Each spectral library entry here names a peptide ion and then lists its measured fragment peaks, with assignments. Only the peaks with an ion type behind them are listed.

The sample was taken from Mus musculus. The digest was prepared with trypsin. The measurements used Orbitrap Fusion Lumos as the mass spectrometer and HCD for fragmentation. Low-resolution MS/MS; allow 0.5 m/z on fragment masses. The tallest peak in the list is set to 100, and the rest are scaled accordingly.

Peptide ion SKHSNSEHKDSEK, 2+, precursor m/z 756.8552
* <649.25, 100> y_11++
* <747.74, 70> precursor-H2O++
* <683.78, 58> b_12++
* <713.16, 43> y_12++
* <363.19, 39> y_3+
* <1160.33, 32> y_10+
* <606.33, 28> y_5+
* <588.22, 23> y_5-H2O+
* <440.04, 19> b_4+
* <325.10, 19> a_3+
* <1150.32, 17> b_10+
Reliability: very strong